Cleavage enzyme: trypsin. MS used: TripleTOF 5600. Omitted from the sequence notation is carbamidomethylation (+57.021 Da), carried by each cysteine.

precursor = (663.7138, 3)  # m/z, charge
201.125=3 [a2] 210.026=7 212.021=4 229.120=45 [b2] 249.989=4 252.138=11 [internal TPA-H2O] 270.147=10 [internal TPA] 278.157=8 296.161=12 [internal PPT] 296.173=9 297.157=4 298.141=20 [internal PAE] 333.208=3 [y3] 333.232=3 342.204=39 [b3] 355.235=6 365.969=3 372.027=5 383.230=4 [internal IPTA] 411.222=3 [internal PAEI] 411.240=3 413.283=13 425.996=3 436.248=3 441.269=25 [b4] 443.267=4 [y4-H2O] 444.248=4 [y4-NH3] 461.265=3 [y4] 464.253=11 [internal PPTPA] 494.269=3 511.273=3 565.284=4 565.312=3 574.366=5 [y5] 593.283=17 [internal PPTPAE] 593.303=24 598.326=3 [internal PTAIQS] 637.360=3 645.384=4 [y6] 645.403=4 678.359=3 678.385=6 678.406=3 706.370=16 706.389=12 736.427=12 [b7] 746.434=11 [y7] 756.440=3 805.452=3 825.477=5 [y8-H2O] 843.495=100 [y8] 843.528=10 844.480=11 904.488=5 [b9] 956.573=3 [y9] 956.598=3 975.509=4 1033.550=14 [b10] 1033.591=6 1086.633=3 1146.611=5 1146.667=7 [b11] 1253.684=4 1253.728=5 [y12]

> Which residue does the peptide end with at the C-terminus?
That is lysine (K).

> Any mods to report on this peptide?
No.

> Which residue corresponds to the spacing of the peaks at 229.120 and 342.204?
The residue mass of leucine or isoleucine (L/I) is 113.084, which matches the gap of 113.084.

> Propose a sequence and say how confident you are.
1. VELVPPTPAEIPTAIQSVK - 99%

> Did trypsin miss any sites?
Zero.

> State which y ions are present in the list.
y3, y4, y5, y6, y7, y8, y9 and y12.